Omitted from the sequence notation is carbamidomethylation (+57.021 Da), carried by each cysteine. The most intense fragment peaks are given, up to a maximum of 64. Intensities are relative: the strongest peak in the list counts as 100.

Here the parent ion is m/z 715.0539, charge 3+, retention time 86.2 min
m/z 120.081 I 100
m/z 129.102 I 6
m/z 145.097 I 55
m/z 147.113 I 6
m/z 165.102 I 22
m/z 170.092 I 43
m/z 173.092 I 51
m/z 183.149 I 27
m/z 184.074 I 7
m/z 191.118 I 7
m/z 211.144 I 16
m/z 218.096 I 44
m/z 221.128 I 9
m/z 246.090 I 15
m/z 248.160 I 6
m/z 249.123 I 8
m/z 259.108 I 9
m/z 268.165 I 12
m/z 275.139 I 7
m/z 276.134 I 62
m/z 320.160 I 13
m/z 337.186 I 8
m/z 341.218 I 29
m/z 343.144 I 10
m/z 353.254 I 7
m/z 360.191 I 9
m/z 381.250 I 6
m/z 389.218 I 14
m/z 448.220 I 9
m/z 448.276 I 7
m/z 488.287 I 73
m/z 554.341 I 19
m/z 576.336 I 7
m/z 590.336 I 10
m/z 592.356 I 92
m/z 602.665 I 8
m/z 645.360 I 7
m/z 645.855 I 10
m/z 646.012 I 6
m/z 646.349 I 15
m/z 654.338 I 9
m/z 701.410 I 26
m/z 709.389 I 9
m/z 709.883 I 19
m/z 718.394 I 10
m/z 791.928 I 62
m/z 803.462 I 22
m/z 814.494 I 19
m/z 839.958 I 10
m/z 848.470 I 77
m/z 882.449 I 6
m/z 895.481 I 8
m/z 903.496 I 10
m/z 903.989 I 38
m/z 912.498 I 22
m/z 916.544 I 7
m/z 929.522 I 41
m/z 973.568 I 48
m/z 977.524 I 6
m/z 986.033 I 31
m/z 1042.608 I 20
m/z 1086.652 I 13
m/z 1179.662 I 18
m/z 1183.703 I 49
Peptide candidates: {"TAFQLFQQHIDIFGRPPK": "confident, 99%"}
Elemental formula: C101H151N27O25
Calculated monoisotopic mass: 2142.1374 Da
Mass error: +1.1 ppm
Share of listed intensity explained: 55%
Cleavages seen: 13 of 17
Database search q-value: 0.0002
Protein: assimilatory sulfite reductase (NADPH) (A0A0F7SGE2)
Location: 718-735
Neutral mass: 2142.140 Da
Order not shown by the fragments: T1-A2, G14-R15
Peak identities:
- 120.081: immonium F
- 848.470: y14++
- 791.928: y13++
- 276.134: int. FQ
- 145.097: a2
- 173.092: b2
- 929.522: y8
- 903.989: y15-NH3++
- 986.033: y16++
- 341.218: y3
- 701.410: y6
- 912.498: y15++
- 1042.608: y9
- 554.341: y5
- 709.883: y12-NH3++
- 814.494: y7
- 1179.662: y10
- 389.218: int. FQL
- 320.160: b3
- 590.336: y10++
- 903.496: y15-H2O++
- 645.855: y11-NH3++
- 839.958: y14-NH3++
- 718.394: y12++
- 448.220: b4
- 645.360: y11-H2O++
- 977.524: y16-NH3++
- 147.113: y1
- 129.102: y1-H2O

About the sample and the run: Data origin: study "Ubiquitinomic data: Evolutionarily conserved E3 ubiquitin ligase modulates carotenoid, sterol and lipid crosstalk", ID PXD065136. Taxon: Phaffia rhodozyma. The sample: strain: CBS 6938; genotype: wild type; material: cells; time: 12 h culture; extract: K-ε-GG ubiquitin remnant peptide enrichment. Protease for the digest: trypsin. Run on Q Exactive HF-X, fragmented with HCD.